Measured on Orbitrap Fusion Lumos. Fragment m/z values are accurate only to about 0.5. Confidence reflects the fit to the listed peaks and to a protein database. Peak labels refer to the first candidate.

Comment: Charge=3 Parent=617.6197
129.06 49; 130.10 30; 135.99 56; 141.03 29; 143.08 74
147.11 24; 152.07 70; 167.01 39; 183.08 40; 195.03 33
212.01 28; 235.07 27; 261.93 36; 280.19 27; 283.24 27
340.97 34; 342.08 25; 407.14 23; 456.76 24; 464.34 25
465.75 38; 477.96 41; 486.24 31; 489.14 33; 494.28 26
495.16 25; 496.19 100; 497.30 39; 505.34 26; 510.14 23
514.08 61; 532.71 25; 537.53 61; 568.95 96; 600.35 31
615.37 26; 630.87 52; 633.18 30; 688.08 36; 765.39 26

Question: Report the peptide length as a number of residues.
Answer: A total of 18 residues.

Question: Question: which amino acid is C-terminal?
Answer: The residue is lysine (K).

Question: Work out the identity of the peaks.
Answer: 147.11 -> y1 +K | 261.93 -> y2 +D | 496.19 -> y4 +PH | 633.18 -> y5 +H | 465.75 -> y8 2+ +PSI | 494.28 -> y9 2+ +G | 537.53 -> y10 2+ +S | 630.87 -> y12 2+ +GE | 143.08 -> b2 +AA | 477.96 -> b5 +AS(ph)P | 510.14 -> b11 2+ | 568.95 -> b17 3+ | 129.06 -> y1-H2O | 497.30 -> y4 iso1

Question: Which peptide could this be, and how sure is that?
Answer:
1. AAAS(ph)PLGESGPSIHPHDK 99%

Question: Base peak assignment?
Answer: What appears at m/z 496.19 is y4, namely the last 4 residues (PHDK), charge 1+.